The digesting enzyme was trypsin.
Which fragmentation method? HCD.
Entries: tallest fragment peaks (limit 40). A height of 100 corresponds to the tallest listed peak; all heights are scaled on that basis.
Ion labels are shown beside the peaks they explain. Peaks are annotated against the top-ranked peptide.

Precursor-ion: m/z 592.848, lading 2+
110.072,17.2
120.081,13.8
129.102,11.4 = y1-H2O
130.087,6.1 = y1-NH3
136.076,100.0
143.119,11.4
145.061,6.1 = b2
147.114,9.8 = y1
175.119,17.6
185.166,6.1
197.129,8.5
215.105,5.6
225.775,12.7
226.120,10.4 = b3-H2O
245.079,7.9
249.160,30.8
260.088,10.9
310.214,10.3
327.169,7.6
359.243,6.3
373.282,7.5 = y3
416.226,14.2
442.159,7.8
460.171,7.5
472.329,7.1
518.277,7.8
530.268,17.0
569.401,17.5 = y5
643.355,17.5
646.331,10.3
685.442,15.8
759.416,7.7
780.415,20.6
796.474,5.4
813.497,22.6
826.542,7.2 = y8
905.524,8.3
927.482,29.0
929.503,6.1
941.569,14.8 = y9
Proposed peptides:
1. GSVDGSIPVLIK (90%)
PTMs: none
Theoretical neutral mass: 1183.6812 Da
Matched intensity: 16%
Order not fixed by the main ion series: G1-S2, G5-I7, P8-V9
Probably co-isolated: YLDENTIFHLNPSGR, 3+, precursor 592.63. Ions: y1 175.119, y4 416.226, y5 530.268, y6 643.355, y7 780.415, y8 927.482